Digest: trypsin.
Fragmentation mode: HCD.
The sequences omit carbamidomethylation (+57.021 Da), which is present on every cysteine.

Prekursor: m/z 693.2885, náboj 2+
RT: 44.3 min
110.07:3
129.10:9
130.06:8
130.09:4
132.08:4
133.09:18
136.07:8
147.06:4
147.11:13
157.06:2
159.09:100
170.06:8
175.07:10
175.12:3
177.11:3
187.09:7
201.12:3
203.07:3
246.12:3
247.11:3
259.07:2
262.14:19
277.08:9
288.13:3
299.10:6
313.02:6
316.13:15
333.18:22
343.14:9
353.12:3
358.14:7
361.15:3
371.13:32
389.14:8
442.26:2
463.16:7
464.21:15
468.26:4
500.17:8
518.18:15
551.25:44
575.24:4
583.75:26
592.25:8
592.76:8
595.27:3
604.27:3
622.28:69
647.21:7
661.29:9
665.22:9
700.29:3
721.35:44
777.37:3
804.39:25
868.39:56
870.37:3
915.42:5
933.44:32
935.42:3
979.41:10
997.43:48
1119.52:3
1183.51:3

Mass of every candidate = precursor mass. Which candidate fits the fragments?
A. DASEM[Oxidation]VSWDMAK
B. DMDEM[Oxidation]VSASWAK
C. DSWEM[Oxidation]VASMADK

Candidate C, DSWEM[Oxidation]VASMADK. For the b and y ions, the match counts are 2 for A, 1 for B and 15 for C.

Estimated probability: 0.99
Annotation:
- Imm-W, 159.09
- y6, 622.28
- y8, 868.39
- y9, 997.43
- y5, 551.25
- y7, 721.35
- y9-64, 933.44
- b3-18, 371.13
- y10-17^2, 583.75
- y8-64, 804.39
- y3, 333.18
- y2, 262.14
- b4, 518.18
- y4, 464.21
- int(WE), 316.13
- y1, 147.11
- a2, 175.07
- y9-18, 979.41
- int(EM[Oxidation]), 277.08
- precursor-64^2, 661.29
- y1-18, 129.10
- b5, 665.22
- y10^2 M+1, 592.76
- y10^2, 592.25
- b3, 389.14
- b4-18, 500.17
- int(WEM[Oxidation]), 463.16
- b5-18, 647.21
- y1-17, 130.09
- b6-64, 700.29
- b2, 203.07
- int(WE-28), 288.13
- y10, 1183.51
- y6-18, 604.27
- int(M[Oxidation]V), 247.11
- a3, 361.15
- y10-64, 1119.52
- int(EM[Oxidation]-18), 259.07